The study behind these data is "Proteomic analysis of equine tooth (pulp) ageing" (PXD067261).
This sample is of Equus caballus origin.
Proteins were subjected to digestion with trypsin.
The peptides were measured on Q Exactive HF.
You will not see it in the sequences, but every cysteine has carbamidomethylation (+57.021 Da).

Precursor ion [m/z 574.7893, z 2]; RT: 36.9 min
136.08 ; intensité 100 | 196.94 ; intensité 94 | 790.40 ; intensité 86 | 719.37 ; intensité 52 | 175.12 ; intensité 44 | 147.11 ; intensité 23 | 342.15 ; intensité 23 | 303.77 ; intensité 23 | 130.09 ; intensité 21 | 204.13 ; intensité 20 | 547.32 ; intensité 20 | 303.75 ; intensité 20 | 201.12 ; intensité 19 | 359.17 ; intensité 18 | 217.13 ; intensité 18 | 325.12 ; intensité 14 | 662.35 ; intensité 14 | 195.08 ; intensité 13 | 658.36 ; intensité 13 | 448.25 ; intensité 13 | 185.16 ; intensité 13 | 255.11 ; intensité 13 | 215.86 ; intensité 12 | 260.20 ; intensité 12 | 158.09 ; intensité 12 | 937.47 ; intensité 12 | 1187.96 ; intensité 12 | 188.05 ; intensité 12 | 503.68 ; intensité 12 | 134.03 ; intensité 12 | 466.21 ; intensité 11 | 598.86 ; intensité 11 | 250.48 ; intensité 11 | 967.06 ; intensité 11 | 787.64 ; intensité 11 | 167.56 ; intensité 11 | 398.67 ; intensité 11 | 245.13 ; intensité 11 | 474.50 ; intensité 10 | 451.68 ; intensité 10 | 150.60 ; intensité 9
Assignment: NPFAGDVVSSR (prob. 0.99)
Modifications: none
Chemical formula: C49H77N15O17
Theoretical neutral mass: 1147.5622 Da
Mass error: +1.6 ppm
Share of listed intensity explained: 36%
Cleavages seen: 7 of 10
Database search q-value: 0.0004
Precursor neutral mass: 1147.564 Da
Order not shown by the fragments: N1-P2, V8-S10
Assignments: 158.09: y1-NH3; 175.12: y1; 195.08: b2-NH3; 245.13: y2-NH3; 342.15: b3-NH3; 359.17: b3; 448.25: y4; 547.32: y5; 662.35: y6; 719.37: y7; 790.40: y8; 937.47: y9